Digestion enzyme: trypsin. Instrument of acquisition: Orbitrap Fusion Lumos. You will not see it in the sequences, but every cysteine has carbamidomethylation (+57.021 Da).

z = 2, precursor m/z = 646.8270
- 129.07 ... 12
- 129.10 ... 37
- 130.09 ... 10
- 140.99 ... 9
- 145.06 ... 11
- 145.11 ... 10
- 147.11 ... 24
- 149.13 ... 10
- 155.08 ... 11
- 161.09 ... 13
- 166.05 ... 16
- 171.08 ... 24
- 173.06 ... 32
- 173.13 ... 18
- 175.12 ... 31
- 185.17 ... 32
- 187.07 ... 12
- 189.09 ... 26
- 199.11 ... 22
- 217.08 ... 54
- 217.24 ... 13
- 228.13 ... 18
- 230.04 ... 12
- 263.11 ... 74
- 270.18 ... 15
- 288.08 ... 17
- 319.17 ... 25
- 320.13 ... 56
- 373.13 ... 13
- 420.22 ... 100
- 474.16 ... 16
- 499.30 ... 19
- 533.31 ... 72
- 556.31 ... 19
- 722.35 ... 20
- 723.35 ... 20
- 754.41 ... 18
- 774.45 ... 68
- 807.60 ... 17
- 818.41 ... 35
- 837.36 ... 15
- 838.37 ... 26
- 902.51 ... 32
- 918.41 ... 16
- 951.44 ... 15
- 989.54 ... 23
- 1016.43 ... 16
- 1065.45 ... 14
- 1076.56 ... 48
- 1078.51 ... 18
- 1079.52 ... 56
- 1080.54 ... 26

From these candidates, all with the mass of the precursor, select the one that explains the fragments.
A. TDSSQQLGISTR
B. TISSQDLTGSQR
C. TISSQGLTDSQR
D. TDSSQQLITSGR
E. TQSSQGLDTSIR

D; TDSSQQLITSGR.

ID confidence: near certain, 99%
Annotated peaks: 175.12 -> y1 | 319.17 -> y3 | 420.22 -> y4 | 533.31 -> y5 | 774.45 -> y7 | 902.51 -> y8 | 989.54 -> y9 | 1076.56 -> y10 | 217.08 -> b2 | 373.13 -> b4-H2O | 189.09 -> a2